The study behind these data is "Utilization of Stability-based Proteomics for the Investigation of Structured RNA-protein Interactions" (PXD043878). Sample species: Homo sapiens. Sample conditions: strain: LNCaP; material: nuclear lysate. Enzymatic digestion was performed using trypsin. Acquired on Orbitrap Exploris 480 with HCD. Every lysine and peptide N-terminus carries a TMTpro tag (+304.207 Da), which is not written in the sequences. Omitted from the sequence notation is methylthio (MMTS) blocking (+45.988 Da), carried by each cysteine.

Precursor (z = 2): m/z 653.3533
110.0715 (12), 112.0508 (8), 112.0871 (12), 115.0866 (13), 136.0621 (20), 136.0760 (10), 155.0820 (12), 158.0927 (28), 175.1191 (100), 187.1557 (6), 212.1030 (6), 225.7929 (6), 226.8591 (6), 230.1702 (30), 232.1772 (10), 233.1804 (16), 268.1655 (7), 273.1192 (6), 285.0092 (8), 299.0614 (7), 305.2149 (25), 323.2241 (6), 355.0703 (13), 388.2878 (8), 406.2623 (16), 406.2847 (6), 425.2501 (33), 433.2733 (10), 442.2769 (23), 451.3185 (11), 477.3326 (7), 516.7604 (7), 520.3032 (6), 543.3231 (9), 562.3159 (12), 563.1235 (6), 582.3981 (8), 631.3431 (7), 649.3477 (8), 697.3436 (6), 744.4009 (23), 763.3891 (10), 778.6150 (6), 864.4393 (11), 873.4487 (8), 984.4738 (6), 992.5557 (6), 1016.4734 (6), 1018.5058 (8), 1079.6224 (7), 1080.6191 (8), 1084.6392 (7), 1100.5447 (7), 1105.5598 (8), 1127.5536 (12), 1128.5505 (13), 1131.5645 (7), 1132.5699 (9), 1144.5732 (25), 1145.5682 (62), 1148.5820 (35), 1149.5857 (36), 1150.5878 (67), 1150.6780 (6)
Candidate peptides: {"QESNTPGLR": 0.99}
PTMs: only the fixed ones
Monoisotopic mass: 1304.7009 Da
Intensity explained: 35%
Source protein: Specifically androgen-regulated gene protein (SARG, Q9BW04)
Residues: 467-475
Protein's organism: Homo sapiens
Neutral mass: 1304.692 Da
Termini: one end was not made by the enzyme
What each peak is: 112.0871 is imm. R-NH3; 158.0927 is y1-NH3; 175.1191 is y1; 268.1655 is int. PGL; 305.2149 is cleaved tag; 425.2501 is y4-NH3; 433.2733 is b1; 442.2769 is y4; 543.3231 is y5; 562.3159 is b2; 631.3431 is b3-H2O; 649.3477 is b3; 744.4009 is y7; 763.3891 is b4; 864.4393 is b5; 873.4487 is y8; 1018.5058 is b7